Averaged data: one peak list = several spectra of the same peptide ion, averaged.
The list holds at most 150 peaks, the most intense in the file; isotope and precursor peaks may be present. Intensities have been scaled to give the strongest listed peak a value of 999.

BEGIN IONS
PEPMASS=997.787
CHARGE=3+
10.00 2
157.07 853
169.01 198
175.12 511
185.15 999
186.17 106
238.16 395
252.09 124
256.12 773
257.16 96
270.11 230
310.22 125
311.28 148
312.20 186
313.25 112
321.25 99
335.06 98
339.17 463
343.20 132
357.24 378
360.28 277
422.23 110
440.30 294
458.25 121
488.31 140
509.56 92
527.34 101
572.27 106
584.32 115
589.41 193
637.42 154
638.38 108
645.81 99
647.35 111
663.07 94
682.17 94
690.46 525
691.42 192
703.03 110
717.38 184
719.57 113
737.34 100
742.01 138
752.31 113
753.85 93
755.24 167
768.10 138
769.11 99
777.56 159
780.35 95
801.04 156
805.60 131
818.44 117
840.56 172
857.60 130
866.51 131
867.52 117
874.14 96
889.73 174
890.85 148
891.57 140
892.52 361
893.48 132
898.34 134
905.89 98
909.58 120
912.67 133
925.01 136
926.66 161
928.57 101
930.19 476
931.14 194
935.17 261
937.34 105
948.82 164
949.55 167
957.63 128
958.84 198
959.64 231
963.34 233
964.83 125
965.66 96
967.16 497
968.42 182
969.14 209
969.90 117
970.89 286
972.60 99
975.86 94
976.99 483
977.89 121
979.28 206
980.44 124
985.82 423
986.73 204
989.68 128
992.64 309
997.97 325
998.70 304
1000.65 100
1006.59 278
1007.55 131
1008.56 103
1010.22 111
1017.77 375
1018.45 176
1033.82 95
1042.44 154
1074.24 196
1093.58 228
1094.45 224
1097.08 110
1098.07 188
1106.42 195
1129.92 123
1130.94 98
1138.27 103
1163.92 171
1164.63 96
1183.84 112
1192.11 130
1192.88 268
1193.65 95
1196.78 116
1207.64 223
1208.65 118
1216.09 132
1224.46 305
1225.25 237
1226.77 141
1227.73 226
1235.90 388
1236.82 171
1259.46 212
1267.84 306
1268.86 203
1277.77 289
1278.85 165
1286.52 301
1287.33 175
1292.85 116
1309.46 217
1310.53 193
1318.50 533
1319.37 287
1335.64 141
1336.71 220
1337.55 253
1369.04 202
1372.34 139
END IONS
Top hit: SPATTSGDQITHQNAM[Oxidation]QNSNSDTTQGKR
Probability: 99%
Next best: none in contention
Stretches of unproven order: S1-P2, G7-D8, H12-N14, A15-M16, G26-K27
Matched peaks: 175.12 [y1+], 360.28 [y3+], 488.31 [y4+], 589.41 [y5+], 690.46 [y6+], 805.60 [y7+], 892.52 [y8+], 1006.59 [y9+], 1093.58 [y10+], 1207.64 [y11+], 1335.64 [y12+], 777.56 [y14++], 967.16 [y17++], 1017.77 [y18++], 1074.24 [y19++], 1138.27 [y20++], 1224.46 [y22++], 1267.84 [y23++], 1318.50 [y24++], 185.15 [b2+], 256.12 [b3+], 357.24 [b4+], 458.25 [b5+], 717.38 [b8+], 238.16 [b3-H2O+], 339.17 [b4-H2O+], 440.30 [b5-H2O+], 527.34 [b6-H2O+], 584.32 [b7-H2O+], 157.07 [a2+ or y1-H2O+], 691.42 [y6+ iso1], 893.48 [y8+ iso1], 1007.55 [y9+ iso1], 1208.65 [y11+ iso1]

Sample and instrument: Source organism: Zea mays. Fragmentation mode: HCD. Fragment tolerance: 0.5 m/z.